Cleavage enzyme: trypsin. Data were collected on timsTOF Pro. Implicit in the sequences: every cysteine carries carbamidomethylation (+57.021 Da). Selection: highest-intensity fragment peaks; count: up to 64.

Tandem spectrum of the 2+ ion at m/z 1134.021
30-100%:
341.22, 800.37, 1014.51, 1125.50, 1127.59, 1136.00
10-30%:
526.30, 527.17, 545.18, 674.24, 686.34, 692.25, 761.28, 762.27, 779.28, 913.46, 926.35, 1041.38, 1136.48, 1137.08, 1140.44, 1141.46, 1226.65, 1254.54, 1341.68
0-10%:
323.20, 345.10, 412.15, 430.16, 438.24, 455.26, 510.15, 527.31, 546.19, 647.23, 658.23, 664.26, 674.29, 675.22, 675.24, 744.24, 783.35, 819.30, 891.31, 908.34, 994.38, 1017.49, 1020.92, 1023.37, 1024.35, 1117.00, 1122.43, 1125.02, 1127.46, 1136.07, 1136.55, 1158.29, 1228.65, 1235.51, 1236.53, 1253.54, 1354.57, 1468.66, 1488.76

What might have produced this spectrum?
EADNDFSFDVITINCANPPK - confident, 99%

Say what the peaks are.
341.22: y3 | 345.10: internal DND | 412.15: b4-H2O | 430.16: b4 | 438.24: y4-NH3 | 455.26: y4 | 526.30: y5 | 527.17: b5-H2O | 545.18: b5 | 664.26: a6 | 674.24: b6-H2O | 675.22: b6-NH3 | 686.34: y6 | 692.25: b6 | 761.28: b7-H2O | 762.27: b7-NH3 | 779.28: b7 | 783.35: y7-NH3 | 800.37: y7 | 908.34: b8-H2O | 913.46: y8 | 926.35: b8 | 1014.51: y9 | 1023.37: b9-H2O | 1024.35: b9-NH3 | 1041.38: b9 | 1122.43: b10-H2O | 1125.02: p-H2O^2 | 1125.50: p-NH3^2 | 1127.59: y10 | 1140.44: b10 | 1141.46: b10 iso1 | 1226.65: y11 | 1235.51: b11-H2O | 1253.54: b11 | 1341.68: y12 | 1354.57: b12 | 1488.76: y13

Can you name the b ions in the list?
b4, b5, b6, b7, b8, b9, b10, b11 and b12.

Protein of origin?
CLIC N-terminal domain-containing protein (QVE165_LOCUS35826, A0A815JPA3, Adineta steineri), residues 63 to 82; number of other genes with the same peptide: 3.

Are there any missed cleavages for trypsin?
No, none.